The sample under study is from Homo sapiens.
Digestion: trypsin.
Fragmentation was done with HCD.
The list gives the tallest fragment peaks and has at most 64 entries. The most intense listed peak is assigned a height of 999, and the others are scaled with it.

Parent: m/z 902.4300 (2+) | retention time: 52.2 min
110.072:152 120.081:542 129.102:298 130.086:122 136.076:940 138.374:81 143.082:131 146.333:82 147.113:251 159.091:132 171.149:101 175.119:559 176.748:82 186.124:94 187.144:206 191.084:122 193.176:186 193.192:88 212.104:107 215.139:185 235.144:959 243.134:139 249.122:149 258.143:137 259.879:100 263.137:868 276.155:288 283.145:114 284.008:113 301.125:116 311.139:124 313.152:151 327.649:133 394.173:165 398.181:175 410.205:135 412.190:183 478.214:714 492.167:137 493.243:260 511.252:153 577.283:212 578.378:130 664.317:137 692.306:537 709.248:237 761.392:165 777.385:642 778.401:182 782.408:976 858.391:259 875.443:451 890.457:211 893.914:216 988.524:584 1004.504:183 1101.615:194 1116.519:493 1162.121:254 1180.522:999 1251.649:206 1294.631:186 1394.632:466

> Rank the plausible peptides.
1. VYFTINM(ox)NLDVSDEK (confidence 0.99)

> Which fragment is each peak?
147.113 y1
276.155 y2
478.214 y4
577.283 y5
692.306 y6
1180.522 y10
1394.632 y12
263.137 b2
410.205 b3
511.252 b4
129.102 y1-H2O
130.086 y1-NH3
258.143 y2-H2O
1116.519 y10-CH4SO
493.243 b4-H2O
235.144 a2
893.914 precursor-NH3²⁺
187.144 int TI-CO
215.139 int TI
249.122 int FT
283.145 int YF-CO
311.139 int YF
120.081 immonium F
136.076 immonium Y

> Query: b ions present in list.
b2, b3 and b4.

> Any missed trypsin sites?
No missed cleavages.

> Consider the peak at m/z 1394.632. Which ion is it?
m/z: 1394.632 | Ion: y12 | Description: the last 12 residues (TINMNLDVSDEK), charge 1+

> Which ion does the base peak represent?
Peak at m/z 1180.522, assigned y10: the last 10 residues (NMNLDVSDEK), charge 1+.